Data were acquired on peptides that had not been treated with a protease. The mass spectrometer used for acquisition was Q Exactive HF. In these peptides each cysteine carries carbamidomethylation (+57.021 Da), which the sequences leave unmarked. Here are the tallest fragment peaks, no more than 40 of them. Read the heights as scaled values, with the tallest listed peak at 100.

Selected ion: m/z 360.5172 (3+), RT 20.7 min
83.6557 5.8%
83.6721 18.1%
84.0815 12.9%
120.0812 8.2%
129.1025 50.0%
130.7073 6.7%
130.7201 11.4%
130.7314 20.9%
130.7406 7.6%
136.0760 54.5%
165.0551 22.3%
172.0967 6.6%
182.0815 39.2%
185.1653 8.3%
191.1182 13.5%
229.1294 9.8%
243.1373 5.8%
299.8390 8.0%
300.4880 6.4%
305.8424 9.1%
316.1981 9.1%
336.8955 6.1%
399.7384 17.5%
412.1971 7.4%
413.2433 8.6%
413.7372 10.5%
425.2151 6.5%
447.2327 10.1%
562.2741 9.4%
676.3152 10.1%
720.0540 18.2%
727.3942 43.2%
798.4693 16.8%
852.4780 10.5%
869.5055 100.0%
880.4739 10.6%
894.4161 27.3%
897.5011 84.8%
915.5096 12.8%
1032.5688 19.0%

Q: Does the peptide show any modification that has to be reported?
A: No, none to report.

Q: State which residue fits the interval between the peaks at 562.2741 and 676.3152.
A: The gap is 114.0411, which matches asparagine (N), residue mass 114.0429.

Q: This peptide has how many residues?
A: 9 amino acid residues.

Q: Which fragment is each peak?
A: 84.0815 is immonium K-17; 120.0812 is b_3-18^2; 136.0760 is immonium Y; 182.0815 is y_1; 412.1971 is y_6^2; 425.2151 is y_3; 562.2741 is y_4; 676.3152 is y_5; 894.4161 is y_7

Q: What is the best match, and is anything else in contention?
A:
- GKAFNHRSY: very strong, 98%

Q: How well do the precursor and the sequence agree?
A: Error in ppm: -1.0 (calculated m/z 360.5176).

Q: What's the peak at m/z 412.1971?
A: The signal at m/z 412.1971 corresponds to y_6^2, namely the last 6 residues (FNHRSY), charge 2+.